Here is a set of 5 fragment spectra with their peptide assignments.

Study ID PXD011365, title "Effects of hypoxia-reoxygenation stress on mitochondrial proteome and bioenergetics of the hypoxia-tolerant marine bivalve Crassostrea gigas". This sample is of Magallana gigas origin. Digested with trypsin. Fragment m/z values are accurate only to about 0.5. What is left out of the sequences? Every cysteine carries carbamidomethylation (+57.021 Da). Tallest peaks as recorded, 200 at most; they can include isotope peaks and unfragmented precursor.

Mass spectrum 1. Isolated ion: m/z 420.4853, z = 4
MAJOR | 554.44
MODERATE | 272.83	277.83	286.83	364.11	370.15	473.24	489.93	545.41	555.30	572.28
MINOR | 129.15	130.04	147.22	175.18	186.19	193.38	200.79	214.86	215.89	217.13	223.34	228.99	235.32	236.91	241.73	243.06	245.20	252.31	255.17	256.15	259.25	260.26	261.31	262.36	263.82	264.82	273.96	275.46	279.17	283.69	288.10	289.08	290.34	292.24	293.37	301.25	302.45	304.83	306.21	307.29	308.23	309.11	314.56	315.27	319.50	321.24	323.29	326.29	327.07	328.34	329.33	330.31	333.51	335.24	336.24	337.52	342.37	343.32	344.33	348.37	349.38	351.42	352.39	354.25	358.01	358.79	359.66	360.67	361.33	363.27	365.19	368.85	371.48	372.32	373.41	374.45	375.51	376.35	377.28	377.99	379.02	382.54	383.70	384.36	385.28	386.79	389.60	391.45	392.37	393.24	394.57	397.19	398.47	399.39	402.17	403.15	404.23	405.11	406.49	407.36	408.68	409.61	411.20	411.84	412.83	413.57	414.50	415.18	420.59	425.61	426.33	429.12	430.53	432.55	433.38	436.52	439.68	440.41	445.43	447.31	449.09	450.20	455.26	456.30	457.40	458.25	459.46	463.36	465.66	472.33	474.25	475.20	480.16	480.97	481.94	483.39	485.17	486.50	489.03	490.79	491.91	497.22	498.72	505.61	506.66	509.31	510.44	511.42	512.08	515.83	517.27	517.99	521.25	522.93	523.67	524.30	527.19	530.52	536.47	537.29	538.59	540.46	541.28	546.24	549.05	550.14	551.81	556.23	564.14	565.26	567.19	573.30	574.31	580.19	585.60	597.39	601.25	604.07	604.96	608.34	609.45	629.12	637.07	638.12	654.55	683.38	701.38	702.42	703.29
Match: KGWTVEELKSNFLK [very likely, 90%]
Fragment assignments:
489.93 y8^2
554.44 y9^2 +E
370.15 y9^3
604.07 y10^2 +V
403.15 y10^3
473.24 b4
572.28 b5 +V
286.83 b5^2
351.42 b6^2 +E
545.41 y9-H2O^2
455.26 b4-H2O
277.83 b5-H2O^2 or y7-H2O^3
456.30 b4-H2O 13C
474.25 b4 13C
573.30 b5 13C

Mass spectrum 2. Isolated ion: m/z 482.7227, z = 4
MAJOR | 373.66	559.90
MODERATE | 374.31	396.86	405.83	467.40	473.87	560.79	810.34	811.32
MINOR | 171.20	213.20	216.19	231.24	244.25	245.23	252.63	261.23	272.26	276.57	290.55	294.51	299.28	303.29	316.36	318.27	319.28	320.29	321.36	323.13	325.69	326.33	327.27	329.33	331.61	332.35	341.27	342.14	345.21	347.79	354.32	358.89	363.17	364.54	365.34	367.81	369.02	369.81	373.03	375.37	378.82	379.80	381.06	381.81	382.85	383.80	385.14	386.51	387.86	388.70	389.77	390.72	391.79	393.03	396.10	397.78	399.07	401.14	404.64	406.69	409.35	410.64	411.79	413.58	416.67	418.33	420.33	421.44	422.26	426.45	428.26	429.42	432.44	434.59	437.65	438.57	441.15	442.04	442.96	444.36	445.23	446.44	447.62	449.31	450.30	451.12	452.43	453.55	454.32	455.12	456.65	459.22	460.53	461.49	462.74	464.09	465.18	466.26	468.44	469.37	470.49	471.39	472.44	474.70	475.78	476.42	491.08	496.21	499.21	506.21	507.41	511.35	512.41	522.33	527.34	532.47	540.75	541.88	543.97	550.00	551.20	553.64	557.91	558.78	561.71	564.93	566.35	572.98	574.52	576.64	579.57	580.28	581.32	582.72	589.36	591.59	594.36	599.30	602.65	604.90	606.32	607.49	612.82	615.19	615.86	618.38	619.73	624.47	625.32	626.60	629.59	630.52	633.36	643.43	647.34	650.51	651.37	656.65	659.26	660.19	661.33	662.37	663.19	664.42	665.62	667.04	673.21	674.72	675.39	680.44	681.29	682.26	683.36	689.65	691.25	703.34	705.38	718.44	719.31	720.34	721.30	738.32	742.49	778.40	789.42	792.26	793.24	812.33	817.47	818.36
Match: YREMTEPGGEKAESSEK [near certain, 99%]
Fragment assignments:
559.90 y11^2
373.66 y11^3
624.47 y12^2 +E
810.34 b6
405.83 b6^2
396.86 b6-H2O^2
473.87 b8-H2O^2 or y9-H2O^2
811.32 b6 13C

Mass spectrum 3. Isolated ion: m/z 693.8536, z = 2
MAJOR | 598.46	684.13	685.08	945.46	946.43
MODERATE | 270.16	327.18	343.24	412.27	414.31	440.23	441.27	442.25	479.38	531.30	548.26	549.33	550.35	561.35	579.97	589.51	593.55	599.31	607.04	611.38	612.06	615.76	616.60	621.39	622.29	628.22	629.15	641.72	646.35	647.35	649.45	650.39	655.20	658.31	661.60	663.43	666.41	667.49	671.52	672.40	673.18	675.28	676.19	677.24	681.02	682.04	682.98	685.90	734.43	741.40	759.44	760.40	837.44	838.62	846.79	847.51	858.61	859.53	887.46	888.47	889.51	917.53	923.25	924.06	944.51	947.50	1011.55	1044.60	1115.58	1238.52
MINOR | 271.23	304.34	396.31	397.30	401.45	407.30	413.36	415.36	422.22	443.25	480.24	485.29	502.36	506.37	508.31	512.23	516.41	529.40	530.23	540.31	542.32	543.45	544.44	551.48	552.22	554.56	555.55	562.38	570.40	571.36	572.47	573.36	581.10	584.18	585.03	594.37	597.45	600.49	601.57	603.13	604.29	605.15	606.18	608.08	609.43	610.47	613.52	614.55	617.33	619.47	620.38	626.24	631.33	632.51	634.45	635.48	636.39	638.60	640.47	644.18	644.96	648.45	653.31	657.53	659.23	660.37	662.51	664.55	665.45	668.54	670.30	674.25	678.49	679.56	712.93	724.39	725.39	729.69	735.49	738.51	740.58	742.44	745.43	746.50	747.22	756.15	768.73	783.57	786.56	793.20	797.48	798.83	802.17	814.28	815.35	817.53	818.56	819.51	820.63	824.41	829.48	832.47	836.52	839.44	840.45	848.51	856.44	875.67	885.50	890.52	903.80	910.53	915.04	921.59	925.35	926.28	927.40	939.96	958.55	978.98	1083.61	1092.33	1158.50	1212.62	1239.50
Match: DLNVWLDNIER [near certain, 99%]
Fragment assignments:
531.30 y4
646.35 y5 +D
759.44 y6 +L
945.46 y7 +W
1044.60 y8 +V
579.97 y9^2 +N
343.24 b3 +DLN
442.25 b4 +V
741.40 b6 +WL
856.44 b7 +D
1083.61 b9 +NI
1212.62 b10 +E
724.39 b6-NH3
414.31 a4
443.25 b4 13C
647.35 y5 13C
725.39 b6-NH3 13C
760.40 y6 13C
946.43 y7 13C

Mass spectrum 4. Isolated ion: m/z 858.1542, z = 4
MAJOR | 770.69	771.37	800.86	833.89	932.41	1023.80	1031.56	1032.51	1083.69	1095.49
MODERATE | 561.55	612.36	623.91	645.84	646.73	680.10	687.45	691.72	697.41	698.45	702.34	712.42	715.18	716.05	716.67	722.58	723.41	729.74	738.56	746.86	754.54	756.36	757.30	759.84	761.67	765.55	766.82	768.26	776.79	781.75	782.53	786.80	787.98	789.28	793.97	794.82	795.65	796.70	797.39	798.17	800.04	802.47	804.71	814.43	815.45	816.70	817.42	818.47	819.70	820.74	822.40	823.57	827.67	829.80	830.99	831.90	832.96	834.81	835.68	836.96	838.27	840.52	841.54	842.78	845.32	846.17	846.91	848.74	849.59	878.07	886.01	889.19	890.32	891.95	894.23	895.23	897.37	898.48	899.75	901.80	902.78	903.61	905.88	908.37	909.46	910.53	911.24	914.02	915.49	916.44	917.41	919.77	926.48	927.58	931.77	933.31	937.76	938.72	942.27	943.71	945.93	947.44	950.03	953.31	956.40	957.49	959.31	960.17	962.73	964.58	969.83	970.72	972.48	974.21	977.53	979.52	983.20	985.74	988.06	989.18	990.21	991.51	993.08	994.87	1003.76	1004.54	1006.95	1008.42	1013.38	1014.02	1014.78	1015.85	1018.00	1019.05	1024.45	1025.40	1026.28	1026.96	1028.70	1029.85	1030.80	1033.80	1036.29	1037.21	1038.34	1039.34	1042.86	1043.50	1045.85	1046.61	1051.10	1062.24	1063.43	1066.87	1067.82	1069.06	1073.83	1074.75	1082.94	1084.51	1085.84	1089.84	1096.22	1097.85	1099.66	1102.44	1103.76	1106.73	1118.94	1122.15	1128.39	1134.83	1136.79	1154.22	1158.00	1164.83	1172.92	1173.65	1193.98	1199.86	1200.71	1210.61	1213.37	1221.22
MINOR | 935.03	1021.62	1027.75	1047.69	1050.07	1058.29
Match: LVMPGGIDTHTHMQLPFMGTYAVDDFYSGTK [near certain, 99%]
Fragment assignments:
702.34 y6
817.42 y7 +D
932.41 y8 +D
1031.56 y9 +V
1102.44 y10 +A
1021.62 b10
938.72 b17^2
1032.51 b19^2 +MG
1164.83 b21^2 +TY
800.86 b22^3 +A
1095.49 b30^3
818.47 y7 13C
933.31 y8 13C

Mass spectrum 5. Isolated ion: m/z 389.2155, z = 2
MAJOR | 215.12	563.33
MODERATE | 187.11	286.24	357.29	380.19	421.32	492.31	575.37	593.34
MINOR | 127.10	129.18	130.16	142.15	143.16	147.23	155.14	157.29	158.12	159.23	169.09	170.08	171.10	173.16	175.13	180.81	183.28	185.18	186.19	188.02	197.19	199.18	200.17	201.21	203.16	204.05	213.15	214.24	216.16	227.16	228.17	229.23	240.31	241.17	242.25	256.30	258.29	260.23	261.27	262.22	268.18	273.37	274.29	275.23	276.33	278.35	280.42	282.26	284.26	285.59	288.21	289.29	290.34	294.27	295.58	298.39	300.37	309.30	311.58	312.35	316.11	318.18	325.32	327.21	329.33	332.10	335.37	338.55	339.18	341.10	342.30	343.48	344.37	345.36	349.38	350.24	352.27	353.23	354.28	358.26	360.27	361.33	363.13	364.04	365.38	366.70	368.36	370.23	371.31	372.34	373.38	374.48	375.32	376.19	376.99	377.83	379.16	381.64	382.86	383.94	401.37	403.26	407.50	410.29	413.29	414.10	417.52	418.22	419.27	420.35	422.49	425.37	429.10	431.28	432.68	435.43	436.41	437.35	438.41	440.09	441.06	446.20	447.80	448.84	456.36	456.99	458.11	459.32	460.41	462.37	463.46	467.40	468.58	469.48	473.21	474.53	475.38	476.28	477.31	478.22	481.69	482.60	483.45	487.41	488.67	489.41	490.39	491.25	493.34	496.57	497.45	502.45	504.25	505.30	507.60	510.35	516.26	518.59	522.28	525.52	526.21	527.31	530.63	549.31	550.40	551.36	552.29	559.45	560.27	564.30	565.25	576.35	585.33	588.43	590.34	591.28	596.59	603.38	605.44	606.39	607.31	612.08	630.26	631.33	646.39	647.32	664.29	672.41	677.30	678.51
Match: DVAAFVR [near certain, 99%]
Fragment assignments:
175.13 y1 +R
274.29 y2 +V
421.32 y3 +F
492.31 y4 +A
563.33 y5 +A
215.12 b2 +DV
286.24 b3 +A
357.29 b4 +A
504.25 b5 +F
187.11 a2
575.37 a6
380.19 precursor-H2O^2
358.26 b4 13C
422.49 y3 13C
493.34 y4 13C
505.30 b5 13C
564.30 y5 13C